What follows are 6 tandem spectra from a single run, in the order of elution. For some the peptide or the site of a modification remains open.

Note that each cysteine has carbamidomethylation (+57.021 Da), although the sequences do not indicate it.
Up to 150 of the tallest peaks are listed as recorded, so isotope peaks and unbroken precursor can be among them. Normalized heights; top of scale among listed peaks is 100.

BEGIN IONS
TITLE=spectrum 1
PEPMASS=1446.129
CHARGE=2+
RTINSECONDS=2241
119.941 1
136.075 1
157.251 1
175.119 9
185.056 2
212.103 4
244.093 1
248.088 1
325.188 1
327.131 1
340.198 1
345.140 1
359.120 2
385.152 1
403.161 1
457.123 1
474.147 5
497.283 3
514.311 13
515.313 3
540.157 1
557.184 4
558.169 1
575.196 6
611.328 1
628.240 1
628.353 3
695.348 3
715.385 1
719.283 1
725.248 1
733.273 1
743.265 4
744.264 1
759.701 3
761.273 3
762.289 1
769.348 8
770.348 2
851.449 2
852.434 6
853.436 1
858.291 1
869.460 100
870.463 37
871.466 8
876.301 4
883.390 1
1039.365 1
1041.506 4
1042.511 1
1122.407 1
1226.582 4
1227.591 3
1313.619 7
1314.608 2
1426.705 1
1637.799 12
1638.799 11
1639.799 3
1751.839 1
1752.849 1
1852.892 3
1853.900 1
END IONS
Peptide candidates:
1. N[Deamidated]DQDTWDYTNPNLSGQGDPGSNPNKR | highly likely, 95%
Neutral mass: 2890.243 Da
Fragment matches:
869.460	y8
870.463	y8 13C
514.311	y4
1637.799	y16
1638.799	y16 13C
175.119	y1
871.466	y8 13C2
1313.619	y13
575.196	b5
852.434	y8-NH3
474.147	b4
743.265	b6-H2O
876.301	b7
212.103	NP internal
557.184	b5-H2O
1041.506	y10
1226.582	y12
628.353	y5
515.313	y4 13C
1639.799	y16 13C2
1227.591	y12 13C
497.283	y4-NH3
761.273	b6
1852.892	y18
359.120	b3
851.449	y8-H2O
327.131	GDPG internal
1122.407	b9-H2O
1751.839	y17
325.188	PNL internal
853.436	y8-NH3 13C
1752.849	y17 13C
744.264	b6-H2O 13C
244.093	DQ internal
1039.365	b8
1853.900	y18 13C
1042.511	y10 13C
611.328	y5-NH3
457.123	b4-NH3
1426.705	y14
715.385	y6
858.291	b7-H2O
385.152	DTW-H2O internal
558.169	b5-NH3
136.075	Y immonium
340.198	PNK internal
403.161	DTW internal
345.140	QDT internal

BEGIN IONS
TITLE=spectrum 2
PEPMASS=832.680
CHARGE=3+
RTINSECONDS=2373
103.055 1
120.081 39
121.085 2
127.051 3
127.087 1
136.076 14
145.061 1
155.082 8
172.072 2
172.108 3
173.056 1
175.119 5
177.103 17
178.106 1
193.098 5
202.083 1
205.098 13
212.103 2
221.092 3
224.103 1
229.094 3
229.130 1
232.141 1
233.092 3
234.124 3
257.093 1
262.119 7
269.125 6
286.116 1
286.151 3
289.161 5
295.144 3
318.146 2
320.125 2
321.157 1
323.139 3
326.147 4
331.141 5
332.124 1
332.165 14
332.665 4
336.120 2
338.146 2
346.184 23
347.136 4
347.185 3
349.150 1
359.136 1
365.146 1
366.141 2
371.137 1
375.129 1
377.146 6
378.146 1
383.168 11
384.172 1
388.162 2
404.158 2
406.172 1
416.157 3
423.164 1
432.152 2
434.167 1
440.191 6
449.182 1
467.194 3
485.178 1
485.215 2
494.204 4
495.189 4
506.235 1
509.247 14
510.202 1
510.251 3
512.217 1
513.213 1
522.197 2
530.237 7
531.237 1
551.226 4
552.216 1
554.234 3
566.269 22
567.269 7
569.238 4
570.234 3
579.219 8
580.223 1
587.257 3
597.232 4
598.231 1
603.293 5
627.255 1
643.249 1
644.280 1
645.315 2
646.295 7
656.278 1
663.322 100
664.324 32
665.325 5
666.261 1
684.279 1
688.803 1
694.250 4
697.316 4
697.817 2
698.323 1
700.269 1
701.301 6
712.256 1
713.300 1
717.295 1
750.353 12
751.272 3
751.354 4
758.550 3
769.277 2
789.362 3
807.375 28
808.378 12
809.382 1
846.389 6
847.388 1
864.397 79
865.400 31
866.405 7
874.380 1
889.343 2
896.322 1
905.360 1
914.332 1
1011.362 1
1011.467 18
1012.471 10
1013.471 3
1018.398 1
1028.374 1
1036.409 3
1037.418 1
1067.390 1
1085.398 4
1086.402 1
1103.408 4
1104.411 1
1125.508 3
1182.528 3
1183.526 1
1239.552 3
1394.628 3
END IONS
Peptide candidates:
1. GFGDGYN[Deamidated]GYGGGPGGGNFGGSPGYGGGR | highly likely, 95%
Neutral mass: 2495.018 Da
Fragment matches:
663.322	y7
864.397	y10
120.081	F immonium
664.324	y7 13C
865.400	y10 13C
807.375	y9
346.184	y4
566.269	y6
1011.467	y11
177.103	a2
332.165	y7++
136.076	Y immonium
509.247	y5
205.098	b2
808.378	y9 13C
750.353	y8
383.168	PGGGN internal
1012.471	y11 13C
155.082	GP internal
579.219	b6-H2O
866.405	y10 13C2
646.295	y7-NH3
567.269	y6 13C
262.119	b3
530.237	PGGGNF internal
377.146	b4
846.389	y10-H2O
269.125	GGGP internal
175.119	y1
289.161	y3
665.325	y7 13C2
193.098	GY-CO internal
697.316	y16++
751.354	y8 13C
597.232	b6
1103.408	b12
569.238	a6
694.250	b7-H2O
1085.398	b12-H2O
332.665	y7++ 13C
1125.508	y12
234.124	a3
1182.528	y13
221.092	GY internal
789.362	y9-H2O
347.185	y4 13C
510.251	y5 13C
751.272	b8-H2O
1013.471	y11 13C2
1239.552	y14
416.157	b5-H2O
229.094	GGN internal
127.051	GS-H2O internal
172.072	GN internal
320.125	FGD internal
121.085	F immonium 13C
318.146	PGY internal
212.103	GGP internal
336.120	DGY internal
769.277	b8
697.817	y16++ 13C
580.223	b6-H2O 13C
359.136	b4-H2O
127.087	GP-CO internal
914.332	b9-H2O
202.083	GGS internal
406.172	a5
434.167	b5
349.150	a4
847.388	y10-H2O 13C
698.323	y16++ 13C2
232.141	y2
598.231	b6 13C
178.106	a2 13C
809.382	y9 13C2
384.172	PGGGN internal 13C
506.235	y11++
531.237	PGGGNF internal 13C
1028.374	b11-H2O
1104.411	b12 13C
1086.402	b12-H2O 13C
1183.526	y13 13C
145.061	GS internal
688.803	y16-NH3++
173.056	GD internal
286.116	GGGN internal
712.256	b7
378.146	b4 13C

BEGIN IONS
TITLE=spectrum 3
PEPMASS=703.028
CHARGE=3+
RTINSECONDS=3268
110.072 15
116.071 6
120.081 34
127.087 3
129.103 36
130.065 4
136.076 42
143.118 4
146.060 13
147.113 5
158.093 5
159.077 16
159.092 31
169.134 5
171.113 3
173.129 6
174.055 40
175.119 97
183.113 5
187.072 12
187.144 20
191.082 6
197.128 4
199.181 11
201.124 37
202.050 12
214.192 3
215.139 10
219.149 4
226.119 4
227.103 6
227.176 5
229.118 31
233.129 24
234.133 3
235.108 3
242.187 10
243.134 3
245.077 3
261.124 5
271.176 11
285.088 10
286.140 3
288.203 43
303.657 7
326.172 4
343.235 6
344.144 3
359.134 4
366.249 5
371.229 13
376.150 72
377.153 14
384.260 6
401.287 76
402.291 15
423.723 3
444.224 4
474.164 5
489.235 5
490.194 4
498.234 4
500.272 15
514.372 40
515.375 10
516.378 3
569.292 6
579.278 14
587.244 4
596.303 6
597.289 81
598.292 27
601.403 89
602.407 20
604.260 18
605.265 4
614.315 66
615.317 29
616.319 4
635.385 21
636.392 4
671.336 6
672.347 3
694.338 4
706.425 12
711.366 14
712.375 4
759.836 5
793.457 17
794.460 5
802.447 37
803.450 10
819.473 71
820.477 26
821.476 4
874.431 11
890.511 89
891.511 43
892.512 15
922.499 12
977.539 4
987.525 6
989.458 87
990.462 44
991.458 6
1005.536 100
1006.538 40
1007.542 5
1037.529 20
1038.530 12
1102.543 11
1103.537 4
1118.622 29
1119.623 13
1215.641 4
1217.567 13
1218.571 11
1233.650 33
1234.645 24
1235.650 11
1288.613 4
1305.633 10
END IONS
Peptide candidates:
1. KLEENPYDLDAW[Dioxidation]SILIR | highly likely, 90%
Neutral mass: 2106.062 Da
Fragment matches:
1005.536	y8
175.119	y1
601.403	y5
890.511	y7
989.458	b8
597.289	b5-NH3
401.287	y3
376.150	PYD internal
819.473	y6
614.315	b5
990.462	b8 13C
288.203	y2
891.511	y7 13C
136.076	Y immonium
1006.538	y8 13C
514.372	y4
201.124	SI internal
802.447	y6-NH3
1233.650	y10
159.092	W immonium
229.118	DL internal
1118.622	y9
615.317	b5 13C
598.292	b5-NH3 13C
820.477	y6 13C
233.129	PY-CO internal
1234.645	y10 13C
602.407	y5 13C
604.260	PYDLD internal
159.077	DA-CO internal
892.512	y7 13C2
402.291	y3 13C
500.272	b4
711.366	b6
377.153	PYD internal 13C
1119.623	y9 13C
371.229	b3
1217.567	b10
187.072	DA internal
199.181	IL-CO internal
1102.543	b9
1218.571	b10 13C
1235.650	y10 13C2
874.431	b7
271.176	y2-NH3
215.139	LE-CO internal
242.187	b2
515.375	y4 13C
803.450	y6-NH3 13C
987.525	y8-H2O
991.458	b8 13C2
596.303	b5-H2O
384.260	y3-NH3
173.129	SI-CO internal
343.235	a3
489.235	PYDL internal
1007.542	y8 13C2
183.113	SI-H2O internal
227.176	IL internal
158.093	y1-NH3
261.124	PY internal
616.319	b5 13C2
821.476	y6 13C2
1103.537	b9 13C
1215.641	y10-H2O
490.194	NPYD internal
712.375	b6 13C
694.338	b6-NH3
1288.613	b11
605.265	PYDLD internal 13C
234.133	PY-CO internal 13C
516.378	y4 13C2
344.144	DLD internal
243.134	LE internal
214.192	a2

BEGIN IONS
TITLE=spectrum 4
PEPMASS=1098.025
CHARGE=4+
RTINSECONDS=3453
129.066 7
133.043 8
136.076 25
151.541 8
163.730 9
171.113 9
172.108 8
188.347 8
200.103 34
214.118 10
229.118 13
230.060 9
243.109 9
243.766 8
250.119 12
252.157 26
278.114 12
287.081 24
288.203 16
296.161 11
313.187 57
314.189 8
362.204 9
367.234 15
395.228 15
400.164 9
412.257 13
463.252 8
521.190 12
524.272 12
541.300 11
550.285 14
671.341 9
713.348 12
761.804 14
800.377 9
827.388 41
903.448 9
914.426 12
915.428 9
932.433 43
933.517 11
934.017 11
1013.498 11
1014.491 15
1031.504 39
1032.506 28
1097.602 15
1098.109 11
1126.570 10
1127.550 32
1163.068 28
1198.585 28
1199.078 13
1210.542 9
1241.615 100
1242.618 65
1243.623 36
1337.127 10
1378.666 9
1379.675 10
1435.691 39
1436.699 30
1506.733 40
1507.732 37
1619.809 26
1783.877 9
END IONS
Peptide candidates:
1. QALVEFEDVLGACNAVNYAADN[Deamidated]QIYIAGHPAFVNYSTSQK | more likely than not, 80%
2. QALVEFEDVLGACNAVNYAADNQ[Deamidated]IYIAGHPAFVNYSTSQK | less likely, 10%
Neutral mass: 4388.071 Da
Fragment matches (first sequence):
1241.615	y11
1242.618	y11 13C
313.187	b3
932.433	b8
827.388	y7
1506.733	y14
1435.691	y13
1031.504	b9
1507.732	y14 13C
1243.623	y11 13C2
200.103	b2
1127.550	y20++
1436.699	y13 13C
1163.068	y21++
1032.506	b9 13C
1198.585	y22++
1619.809	y15
136.076	Y immonium
1014.491	b9-NH3
395.228	b4-NH3
550.285	y5
229.118	VE internal
1199.078	y22++ 13C
412.257	b4
524.272	b5-NH3
713.348	y6
278.114	NY internal
914.426	b8-H2O
521.190	EFED internal
250.119	NY-CO internal
541.300	b5
296.161	b3-NH3
1013.498	b9-H2O
1337.127	y24++
214.118	VN internal
1379.675	y12 13C
1126.570	b10-H2O
800.377	b7-NH3
915.428	b8-H2O 13C
171.113	LG internal
671.341	b6-NH3
1378.666	y12
362.204	y3
463.252	y4
172.108	a2
133.043	C(cam) immonium
314.189	b3 13C
129.066	GA internal

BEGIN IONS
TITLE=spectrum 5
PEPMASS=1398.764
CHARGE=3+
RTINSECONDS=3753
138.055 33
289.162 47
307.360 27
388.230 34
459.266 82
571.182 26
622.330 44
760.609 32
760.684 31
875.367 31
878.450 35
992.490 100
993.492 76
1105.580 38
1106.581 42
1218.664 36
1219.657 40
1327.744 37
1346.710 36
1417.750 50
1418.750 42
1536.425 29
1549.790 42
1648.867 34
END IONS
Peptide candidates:
1. TPLPNLHPGLVSTPISPQLVNQQLVMAQLLNQQYAVNR picked at isotope +2 | highly likely, 85%
2. other | less likely, 15%
Neutral mass: 4193.270 Da (M+2 peak)
Fragment matches:
992.490	y8
459.266	y4
993.492	y8 13C
1417.750	y12
289.162	y2
622.330	y5
1418.750	y12 13C
1106.581	y9 13C
1219.657	y10 13C
1105.580	y9
1327.744	b13
1218.664	y10
1346.710	y11
878.450	y7
388.230	y3

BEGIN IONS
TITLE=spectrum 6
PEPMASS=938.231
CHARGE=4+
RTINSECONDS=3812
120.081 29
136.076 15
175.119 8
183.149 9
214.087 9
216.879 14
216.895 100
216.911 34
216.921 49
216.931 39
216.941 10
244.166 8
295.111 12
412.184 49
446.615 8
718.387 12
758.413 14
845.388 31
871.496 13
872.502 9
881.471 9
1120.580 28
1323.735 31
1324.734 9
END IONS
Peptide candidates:
1. FM[Oxidation]PEPNLPPLVLYDATSLPAGADPQQVINIDQIR picked at isotope +1 | less likely, 35%
2. FM[Oxidation]PEPN[Deamidated]LPPLVLYDATSLPAGADPQQVINIDQIR | less likely, 15%
3. FM[Oxidation]PEPNLPPLVLYDATSLPAGADPQQ[Deamidated]VINIDQIR | less likely, 5%
4. FM[Oxidation]PEPNLPPLVLYDATSLPAGADPQ[Deamidated]QVINIDQIR | less likely, 5%
5. other | about even, 40%
Neutral mass: 3748.895 Da (M+1 peak)
Fragment matches (first sequence):
412.184	ADPQ internal
845.388	b7
1323.735	y11
120.081	F immonium
136.076	Y immonium
758.413	y6
871.496	y7
295.111	b2
872.502	y7 13C
1324.734	y11 13C
175.119	y1

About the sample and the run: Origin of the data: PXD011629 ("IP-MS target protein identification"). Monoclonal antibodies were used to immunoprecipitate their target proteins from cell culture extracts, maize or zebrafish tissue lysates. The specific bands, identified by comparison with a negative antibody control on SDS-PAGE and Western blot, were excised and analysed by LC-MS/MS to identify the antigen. Conditions of this sample: material: SDS-PAGE gel band of immunoprecipitate; treatment: immunoprecipitation with monoclonal antibody; extract: antibody pull-down, in-gel digest. Cleavage enzyme: trypsin. Fragmentation was done with HCD.